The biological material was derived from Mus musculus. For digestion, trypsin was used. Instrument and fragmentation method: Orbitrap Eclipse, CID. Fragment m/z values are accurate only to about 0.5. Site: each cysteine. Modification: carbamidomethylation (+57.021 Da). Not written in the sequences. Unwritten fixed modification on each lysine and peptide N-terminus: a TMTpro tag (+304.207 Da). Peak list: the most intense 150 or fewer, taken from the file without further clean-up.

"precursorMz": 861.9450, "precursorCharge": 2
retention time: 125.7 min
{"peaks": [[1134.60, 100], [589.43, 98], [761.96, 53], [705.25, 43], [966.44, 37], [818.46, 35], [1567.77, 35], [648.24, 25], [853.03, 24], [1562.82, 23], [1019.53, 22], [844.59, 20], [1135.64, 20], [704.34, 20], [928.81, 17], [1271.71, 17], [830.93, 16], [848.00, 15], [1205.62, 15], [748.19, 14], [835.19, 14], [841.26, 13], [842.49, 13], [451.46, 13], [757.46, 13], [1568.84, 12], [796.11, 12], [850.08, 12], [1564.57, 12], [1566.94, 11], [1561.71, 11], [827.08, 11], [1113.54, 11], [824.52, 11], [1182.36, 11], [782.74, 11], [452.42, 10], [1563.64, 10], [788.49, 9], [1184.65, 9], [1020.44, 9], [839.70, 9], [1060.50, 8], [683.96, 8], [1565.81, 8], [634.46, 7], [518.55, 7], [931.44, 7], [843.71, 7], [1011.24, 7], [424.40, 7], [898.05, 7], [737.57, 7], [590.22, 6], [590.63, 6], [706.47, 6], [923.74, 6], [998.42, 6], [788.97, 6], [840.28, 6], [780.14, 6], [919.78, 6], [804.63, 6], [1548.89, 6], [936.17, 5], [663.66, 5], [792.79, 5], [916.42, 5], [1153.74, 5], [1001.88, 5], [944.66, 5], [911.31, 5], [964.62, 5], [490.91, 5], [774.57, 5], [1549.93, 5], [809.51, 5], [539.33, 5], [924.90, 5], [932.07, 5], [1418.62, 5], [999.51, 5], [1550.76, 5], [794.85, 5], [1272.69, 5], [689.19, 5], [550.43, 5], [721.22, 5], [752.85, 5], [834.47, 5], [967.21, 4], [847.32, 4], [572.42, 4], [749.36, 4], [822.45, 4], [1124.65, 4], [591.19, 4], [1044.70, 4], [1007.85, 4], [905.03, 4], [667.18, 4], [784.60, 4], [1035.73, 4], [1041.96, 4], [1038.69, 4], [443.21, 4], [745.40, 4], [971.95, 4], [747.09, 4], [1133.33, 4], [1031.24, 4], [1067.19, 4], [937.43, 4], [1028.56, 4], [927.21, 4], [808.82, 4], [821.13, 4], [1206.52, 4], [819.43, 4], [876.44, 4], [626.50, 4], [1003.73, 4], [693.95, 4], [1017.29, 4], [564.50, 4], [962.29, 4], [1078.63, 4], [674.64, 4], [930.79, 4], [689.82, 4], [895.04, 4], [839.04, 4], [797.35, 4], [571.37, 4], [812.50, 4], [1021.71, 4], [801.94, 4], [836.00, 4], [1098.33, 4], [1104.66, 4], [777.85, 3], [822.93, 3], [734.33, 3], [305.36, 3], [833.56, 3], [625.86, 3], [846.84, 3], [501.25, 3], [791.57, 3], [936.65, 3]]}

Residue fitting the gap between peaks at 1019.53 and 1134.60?
The gap equals 115.07 and corresponds to aspartate (D), which has a residue mass of 115.03.

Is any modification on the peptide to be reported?
No reportable modification.

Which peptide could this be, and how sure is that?
1. FSAFFDDAPVFR (firm)

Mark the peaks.
589.43 is y5 | 704.34 is y6 | 966.44 is y8 | 1113.54 is y9 | 1184.65 is y10 | 1271.71 is y11 | 539.33 is b2 | 757.46 is b4 | 1019.53 is b6 | 1134.60 is b7 | 1205.62 is b8 | 1548.89 is b11 | 571.37 is y5-H2O | 424.40 is a1 | 853.03 is p-H2O 2+ | 1020.44 is b6 13C | 1135.64 is b7 13C | 1206.52 is b8 13C | 1272.69 is y11 13C | 1549.93 is b11 13C